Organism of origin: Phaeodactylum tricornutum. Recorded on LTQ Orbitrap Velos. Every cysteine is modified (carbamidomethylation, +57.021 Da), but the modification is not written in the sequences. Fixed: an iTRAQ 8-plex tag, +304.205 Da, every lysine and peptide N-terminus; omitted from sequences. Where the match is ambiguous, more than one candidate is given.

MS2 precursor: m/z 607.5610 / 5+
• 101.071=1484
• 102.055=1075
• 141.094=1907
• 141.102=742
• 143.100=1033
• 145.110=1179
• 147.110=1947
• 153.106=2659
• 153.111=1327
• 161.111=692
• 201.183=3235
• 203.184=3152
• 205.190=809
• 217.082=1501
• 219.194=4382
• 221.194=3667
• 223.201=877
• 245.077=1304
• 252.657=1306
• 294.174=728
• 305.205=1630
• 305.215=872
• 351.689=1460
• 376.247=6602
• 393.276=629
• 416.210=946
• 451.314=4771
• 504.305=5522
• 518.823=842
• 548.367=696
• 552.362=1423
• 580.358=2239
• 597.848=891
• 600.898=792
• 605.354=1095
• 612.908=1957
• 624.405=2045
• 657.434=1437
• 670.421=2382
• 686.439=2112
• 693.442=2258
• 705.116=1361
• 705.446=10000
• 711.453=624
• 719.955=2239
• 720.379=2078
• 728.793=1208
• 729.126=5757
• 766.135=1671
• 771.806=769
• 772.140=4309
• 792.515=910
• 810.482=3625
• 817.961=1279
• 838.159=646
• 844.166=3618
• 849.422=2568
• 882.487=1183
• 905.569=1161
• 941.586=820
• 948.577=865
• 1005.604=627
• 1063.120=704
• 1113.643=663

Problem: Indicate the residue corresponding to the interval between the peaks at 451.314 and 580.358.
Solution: Measured gap 129.044 versus residue mass 129.043: a match to glutamate (E).

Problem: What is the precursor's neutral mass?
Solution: A neutral mass of 3032.769 Da follows from (m/z − 1.00728) × 5.

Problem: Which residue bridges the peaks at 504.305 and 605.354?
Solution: They sit 101.049 apart, and that matches threonine (T) (residue mass 101.048).

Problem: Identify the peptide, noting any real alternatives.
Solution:
#1 AQTDEAGSVKVDKVLEK (prob. 0.99)

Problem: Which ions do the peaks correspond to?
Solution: 101.07 (imm(Q)), 102.06 (imm(E)), 217.08 (internal TD), 245.08 (internal DE), 305.22 (tag ion), 376.25 (b1), 451.31 (y1), 504.31 (b2), 580.36 (y2), 605.35 (b3), 612.91 (y5++), 624.41 (y8+++), 657.43 (y9+++), 670.42 (y6++), 686.44 (y10+++), 693.44 (y3), 705.45 (y11+++), 719.96 (y7++), 720.38 (b4), 729.13 (y12+++), 772.14 (y13+++), 792.52 (y4), 810.48 (y14+++), 844.17 (y15+++), 849.42 (b5)

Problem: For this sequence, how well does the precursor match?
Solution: Theory gives m/z 607.5631; the error is then -3.5 ppm.

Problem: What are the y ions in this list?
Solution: y1, y2, y3, y4, y5, y6, y7, y8, y9, y10, y11, y12, y13, y14 and y15.

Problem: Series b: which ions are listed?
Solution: b1, b2, b3, b4 and b5.